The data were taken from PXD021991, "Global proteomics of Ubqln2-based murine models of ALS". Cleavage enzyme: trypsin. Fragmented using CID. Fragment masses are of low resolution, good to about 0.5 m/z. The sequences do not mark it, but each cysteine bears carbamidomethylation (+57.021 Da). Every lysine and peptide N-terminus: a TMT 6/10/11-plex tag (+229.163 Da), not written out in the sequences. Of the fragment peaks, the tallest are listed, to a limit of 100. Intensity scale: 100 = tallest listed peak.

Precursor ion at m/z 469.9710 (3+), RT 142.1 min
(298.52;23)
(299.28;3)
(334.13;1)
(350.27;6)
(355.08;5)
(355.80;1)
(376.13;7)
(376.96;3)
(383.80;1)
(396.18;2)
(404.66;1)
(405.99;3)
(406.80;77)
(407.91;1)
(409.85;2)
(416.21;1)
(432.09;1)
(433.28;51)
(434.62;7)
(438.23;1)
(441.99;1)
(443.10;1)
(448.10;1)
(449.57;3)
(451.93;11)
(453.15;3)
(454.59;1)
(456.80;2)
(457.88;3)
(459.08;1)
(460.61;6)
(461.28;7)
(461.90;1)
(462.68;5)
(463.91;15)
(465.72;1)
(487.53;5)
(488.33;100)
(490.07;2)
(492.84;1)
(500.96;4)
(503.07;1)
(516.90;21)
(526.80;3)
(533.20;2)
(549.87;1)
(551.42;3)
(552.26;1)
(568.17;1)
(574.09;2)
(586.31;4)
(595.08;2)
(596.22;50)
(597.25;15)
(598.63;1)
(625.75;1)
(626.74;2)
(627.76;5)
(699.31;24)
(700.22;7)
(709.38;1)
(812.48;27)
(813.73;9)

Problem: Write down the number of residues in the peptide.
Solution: 9 residues in total.

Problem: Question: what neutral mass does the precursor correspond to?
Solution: 1406.891 Da, found by subtracting 1.00728 from the m/z and multiplying the difference by 3.

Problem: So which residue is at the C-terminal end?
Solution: Lysine (K)

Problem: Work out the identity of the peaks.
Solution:
y3++	298.52
b5++	350.27
y4++	355.08
y1	376.13
b6++	406.80
y2	433.28
prec-H2O+++	463.91
b7++	488.33
b8++	516.90
b4	586.31
y3	596.22
y3 isotope	597.25
b5	699.31
b5 isotope	700.22
b6	812.48

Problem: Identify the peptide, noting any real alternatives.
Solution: TIAALIYGK - 0.98